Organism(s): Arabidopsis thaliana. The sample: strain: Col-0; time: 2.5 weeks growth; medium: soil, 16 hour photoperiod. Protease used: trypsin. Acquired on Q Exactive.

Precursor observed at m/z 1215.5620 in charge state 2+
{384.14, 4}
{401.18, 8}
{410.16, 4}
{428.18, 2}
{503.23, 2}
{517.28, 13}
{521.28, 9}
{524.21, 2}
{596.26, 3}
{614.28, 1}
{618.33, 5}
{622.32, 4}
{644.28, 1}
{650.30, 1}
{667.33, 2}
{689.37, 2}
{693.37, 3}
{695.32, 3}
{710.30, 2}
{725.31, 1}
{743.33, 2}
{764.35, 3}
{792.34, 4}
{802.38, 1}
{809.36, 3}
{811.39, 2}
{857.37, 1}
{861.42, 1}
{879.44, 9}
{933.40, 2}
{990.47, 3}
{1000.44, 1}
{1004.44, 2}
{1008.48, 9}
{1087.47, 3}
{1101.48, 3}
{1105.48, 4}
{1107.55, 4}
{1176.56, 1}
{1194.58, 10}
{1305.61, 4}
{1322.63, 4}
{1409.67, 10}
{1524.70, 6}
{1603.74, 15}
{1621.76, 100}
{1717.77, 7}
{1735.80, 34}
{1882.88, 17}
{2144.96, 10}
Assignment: WVDFFNPDSQSVEW[Trp->Kynurenin]ATPWSK
P(correct): 65%
Could also be: WVDFFNPDSQSVEWATPW[Trp->Kynurenin]SK (prob. 25%); none of these (prob. 10%)
Same sequence; the site is what is uncertain.
Precursor neutral mass: 2429.109 Da
Peak assignments for the leading candidate:
401.18: b3
428.18: PDSQ internal
517.28: y4
614.28: PDSQSV internal
618.33: y5
667.33: a5
689.37: y6
695.32: b5
792.34: b6-17
802.38: y14-18^2
809.36: b6
811.39: y14^2
861.42: y7-18
879.44: y7
990.47: y8-18
1008.48: y8
1107.55: y9
1194.58: y10
1305.61: y11-17
1322.63: y11
1409.67: y12
1524.70: y13
1603.74: y14-18
1621.76: y14
1735.80: y15
1882.88: y16
2144.96: y18